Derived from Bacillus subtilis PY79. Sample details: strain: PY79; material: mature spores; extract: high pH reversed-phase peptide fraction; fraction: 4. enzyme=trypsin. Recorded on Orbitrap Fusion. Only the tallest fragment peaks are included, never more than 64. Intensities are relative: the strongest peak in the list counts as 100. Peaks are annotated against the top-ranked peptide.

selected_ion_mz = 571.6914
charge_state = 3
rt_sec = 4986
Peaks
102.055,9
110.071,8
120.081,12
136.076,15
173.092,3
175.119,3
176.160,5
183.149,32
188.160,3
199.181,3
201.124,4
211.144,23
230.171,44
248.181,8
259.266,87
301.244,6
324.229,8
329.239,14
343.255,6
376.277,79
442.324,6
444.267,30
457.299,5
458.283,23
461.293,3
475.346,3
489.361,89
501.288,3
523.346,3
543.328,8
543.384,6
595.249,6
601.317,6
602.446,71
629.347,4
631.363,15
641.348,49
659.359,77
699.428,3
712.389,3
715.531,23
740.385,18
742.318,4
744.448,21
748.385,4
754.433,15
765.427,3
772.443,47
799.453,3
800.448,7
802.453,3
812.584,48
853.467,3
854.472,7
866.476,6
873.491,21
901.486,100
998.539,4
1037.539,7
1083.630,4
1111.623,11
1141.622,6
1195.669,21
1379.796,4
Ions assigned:
- y1 +K(tmt), 376.277
- y2 +L, 489.361
- y3 +L, 602.446
- y4 +L, 715.531
- y5 +P, 812.584
- b1 +(tmt)-V, 329.239
- b2 +D, 444.267
- b4 +QS, 659.359
- b5 +L, 772.443
- b6 +E, 901.486
- b7 +P, 998.539
- b8 +L, 1111.623
- b4-H2O, 641.348
- b5-H2O, 754.433
- a1, 301.244
- a4, 631.363
- a5, 744.448
- a6, 873.491
- a8, 1083.630
- int PL-CO, 183.149
- int SL, 201.124
- int PL, 211.144
- int PLL, 324.229
- Imm-E, 102.055
- intact tag, 230.171
Peptide call: (tmt)-VDQSLEPLLLK(tmt) - high, 99%
Modified residues: a TMT 6/10/11-plex tag on the N-terminus and a TMT 6/10/11-plex tag on K11; Elemental formula: C73[13C]8H139N15[15N]2O22; Calculated mass: 1712.0490 Da; Precursor error: +2.0 ppm; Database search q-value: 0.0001